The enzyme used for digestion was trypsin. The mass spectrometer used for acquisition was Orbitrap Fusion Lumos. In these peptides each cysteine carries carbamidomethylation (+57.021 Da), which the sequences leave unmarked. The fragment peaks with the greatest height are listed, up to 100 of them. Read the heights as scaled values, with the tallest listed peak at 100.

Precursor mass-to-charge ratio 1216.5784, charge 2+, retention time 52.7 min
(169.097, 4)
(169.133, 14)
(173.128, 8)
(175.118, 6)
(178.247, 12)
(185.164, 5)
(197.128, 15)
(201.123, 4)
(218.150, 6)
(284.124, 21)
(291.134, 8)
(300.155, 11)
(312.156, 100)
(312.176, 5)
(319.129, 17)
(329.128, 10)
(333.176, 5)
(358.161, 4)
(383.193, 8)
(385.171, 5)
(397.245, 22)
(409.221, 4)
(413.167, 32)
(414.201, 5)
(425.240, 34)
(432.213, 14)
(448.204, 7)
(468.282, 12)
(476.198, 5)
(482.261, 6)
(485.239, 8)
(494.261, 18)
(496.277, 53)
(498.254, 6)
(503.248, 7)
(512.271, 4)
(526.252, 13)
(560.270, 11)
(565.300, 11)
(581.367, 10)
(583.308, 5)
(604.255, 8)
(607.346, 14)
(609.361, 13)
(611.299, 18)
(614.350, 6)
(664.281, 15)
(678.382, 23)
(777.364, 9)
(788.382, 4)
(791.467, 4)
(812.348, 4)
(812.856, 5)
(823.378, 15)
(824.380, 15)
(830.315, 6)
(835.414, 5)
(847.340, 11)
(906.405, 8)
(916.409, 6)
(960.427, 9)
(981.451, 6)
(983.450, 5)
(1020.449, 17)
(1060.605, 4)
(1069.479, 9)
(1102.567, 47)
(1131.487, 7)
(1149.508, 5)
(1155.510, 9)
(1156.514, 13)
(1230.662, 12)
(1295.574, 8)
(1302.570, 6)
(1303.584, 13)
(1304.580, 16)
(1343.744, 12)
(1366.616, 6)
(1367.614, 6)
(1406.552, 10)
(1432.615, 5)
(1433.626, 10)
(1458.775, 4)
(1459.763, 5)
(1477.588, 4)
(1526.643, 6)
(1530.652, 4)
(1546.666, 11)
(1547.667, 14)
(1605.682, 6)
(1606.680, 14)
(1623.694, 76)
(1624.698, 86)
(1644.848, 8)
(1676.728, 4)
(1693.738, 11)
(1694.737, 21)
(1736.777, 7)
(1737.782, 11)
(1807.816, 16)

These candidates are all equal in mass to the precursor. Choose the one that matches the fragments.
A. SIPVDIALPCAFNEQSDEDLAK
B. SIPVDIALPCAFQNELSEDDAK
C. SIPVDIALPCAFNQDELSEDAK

B, namely SIPVDIALPCAFQNELSEDDAK.

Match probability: 90%
Fragment matches: 173.13 is a2, 201.12 is b2, 218.15 is y2, 300.16 is internal DIA, 312.16 is internal PVD, 329.13 is internal PCA, 333.18 is y3, 397.25 is b4, 425.24 is internal IPVD, 448.20 is y4, 476.20 is internal PCAF, 485.24 is internal QNEL, 494.26 is b5-H2O, 496.28 is internal PVDIA, 512.27 is b5, 604.26 is internal PCAFQ, 607.35 is b6-H2O, 609.36 is internal PVDIAL, 664.28 is y6, 678.38 is b7-H2O, 777.36 is y7, 791.47 is b8-H2O, 812.35 is y14^2+, 812.86 is y14^2+ isotope, 906.41 is y8, 1020.45 is y9, 1131.49 is y10-NH3, 1295.57 is y11, 1366.62 is y12, 1367.61 is y12 isotope, 1526.64 is y13, 1605.68 is y14-H2O, 1606.68 is y14-NH3, 1623.69 is y14, 1624.70 is y14 isotope, 1736.78 is y15, 1737.78 is y15 isotope, 1807.82 is y16